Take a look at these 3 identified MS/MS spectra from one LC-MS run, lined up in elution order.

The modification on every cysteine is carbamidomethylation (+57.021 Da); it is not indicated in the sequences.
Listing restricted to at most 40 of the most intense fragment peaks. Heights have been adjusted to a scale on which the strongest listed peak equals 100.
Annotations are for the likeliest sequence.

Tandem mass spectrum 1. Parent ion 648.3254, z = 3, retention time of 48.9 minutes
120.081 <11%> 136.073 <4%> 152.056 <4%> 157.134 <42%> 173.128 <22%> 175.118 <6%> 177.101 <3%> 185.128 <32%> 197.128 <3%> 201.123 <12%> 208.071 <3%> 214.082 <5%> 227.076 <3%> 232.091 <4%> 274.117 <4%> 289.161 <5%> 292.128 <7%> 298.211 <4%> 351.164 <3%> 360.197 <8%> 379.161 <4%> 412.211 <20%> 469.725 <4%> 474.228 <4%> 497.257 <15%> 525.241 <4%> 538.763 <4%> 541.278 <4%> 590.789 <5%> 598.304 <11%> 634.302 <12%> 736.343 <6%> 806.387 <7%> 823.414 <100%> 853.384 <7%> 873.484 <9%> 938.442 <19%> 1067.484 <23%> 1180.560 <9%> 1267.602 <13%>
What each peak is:
175.12: y1 +R
289.16: y2 +N
360.20: y3 +A
497.26: y4 +H
598.30: y5 +T
823.41: y7 +PQ
412.21: y7²⁺
938.44: y8 +D
469.73: y8²⁺
1067.48: y9 +E
1180.56: y10 +L
590.79: y10²⁺
1267.60: y11 +S
634.30: y11²⁺
736.34: y13²⁺ +GF
185.13: b2 +AL
298.21: b3 +L
806.39: y7-NH3
525.24: y9-H2O²⁺
157.13: a2
173.13: internal LS-CO
201.12: internal LS
214.08: internal SSG-H2O
232.09: internal SSG
274.12: internal SGF-H2O
292.13: internal SGF
379.16: internal SSGF
120.08: immonium F
Top candidate: ALLSSGFSLEDPQTHANR
Est. probability: 99%
Precursor error: -0.0 ppm
Cleavages seen: 13 of 17
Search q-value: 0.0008

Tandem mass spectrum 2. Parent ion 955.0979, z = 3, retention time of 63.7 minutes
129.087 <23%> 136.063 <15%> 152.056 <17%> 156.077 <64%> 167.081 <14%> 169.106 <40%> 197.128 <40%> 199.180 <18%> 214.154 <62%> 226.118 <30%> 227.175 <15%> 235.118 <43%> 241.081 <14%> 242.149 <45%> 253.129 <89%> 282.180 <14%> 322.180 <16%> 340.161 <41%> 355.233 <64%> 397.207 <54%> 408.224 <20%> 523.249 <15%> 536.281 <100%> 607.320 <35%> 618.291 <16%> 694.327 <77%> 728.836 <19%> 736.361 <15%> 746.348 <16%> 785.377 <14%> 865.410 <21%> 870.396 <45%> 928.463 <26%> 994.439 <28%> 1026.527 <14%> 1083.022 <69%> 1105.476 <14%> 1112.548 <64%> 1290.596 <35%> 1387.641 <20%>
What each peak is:
156.08: y1 +H
253.13: y2 +P
340.16: y3 +S
536.28: y5 +PV
607.32: y6 +A
736.36: y7 +E
865.41: y8 +E
994.44: y9 +E
1290.60: y12 +PAQ
1387.64: y13 +P
694.33: y13²⁺
242.15: b2 +QL
1026.53: b10
235.12: y2-H2O
1105.48: y10-NH3
728.84: y14-H3PO4²⁺
870.40: y17-H3PO4²⁺
214.15: a2
197.13: internal PV
282.18: internal LPA
397.21: internal PALD
523.25: internal PPAQE
Top candidate: QLPALDGSLMGPES[Phospho]PPAQEEEAPVSPH
Est. probability: 98%
Precursor error: -2.2 ppm
Cleavages seen: 12 of 26
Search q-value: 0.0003

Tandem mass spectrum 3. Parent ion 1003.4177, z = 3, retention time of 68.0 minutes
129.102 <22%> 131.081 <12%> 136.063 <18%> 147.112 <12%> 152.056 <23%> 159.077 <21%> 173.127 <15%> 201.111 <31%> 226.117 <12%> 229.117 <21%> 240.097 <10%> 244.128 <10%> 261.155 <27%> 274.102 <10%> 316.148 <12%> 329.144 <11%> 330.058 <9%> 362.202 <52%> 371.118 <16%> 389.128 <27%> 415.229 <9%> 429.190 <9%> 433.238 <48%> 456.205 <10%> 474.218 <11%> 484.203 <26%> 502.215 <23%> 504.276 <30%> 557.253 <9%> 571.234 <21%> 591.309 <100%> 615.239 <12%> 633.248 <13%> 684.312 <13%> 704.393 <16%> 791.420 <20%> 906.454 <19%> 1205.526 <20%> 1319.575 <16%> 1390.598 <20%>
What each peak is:
147.11: y1 +K
261.16: y2 +N
131.08: y2²⁺
362.20: y3 +T
433.24: y4 +A
504.28: y5 +A
591.31: y6 +S
704.39: y7 +I
791.42: y8 +S
906.45: y9 +D
159.08: b2 +SA
274.10: b3 +D
389.13: b4 +D
502.22: b5 +L
633.25: b6 +M
129.10: y1-H2O
244.13: y2-NH3
415.23: y4-H2O
1205.53: y12-H3PO4
1319.58: y13-H3PO4
1390.60: y14-H3PO4
371.12: b4-H2O
484.20: b5-H2O
615.24: b6-H2O
474.22: a5
229.12: internal DL
316.15: internal SID
329.14: internal AEQ
Top candidate: SADDLMSIDLAEQMANDS[Phospho]DDSISAATNK
Est. probability: 99%
Precursor error: +0.0 ppm
Cleavages seen: 14 of 27

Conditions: The sample was prepared from Homo sapiens. Proteomic and phosphoproteomic profiling of a panel of AML, esophageal and hepatocellular carcinoma cell lines, each grown in three independent cultures, to train a machine learning model that ranks anti-cancer drugs by efficacy. Runs are basal profiles without drug treatment. Urea lysis, trypsin digestion, Oasis HLB desalting, TiO2 phosphopeptide enrichment; LC-MS/MS on Dionex UltiMate 3000 with Q Exactive Plus, 60 min gradient, data-dependent HCD acquisition. Sample details: material: cancer cell line. Proteins were proteolysed with trypsin. Instrument | Q Exactive Plus.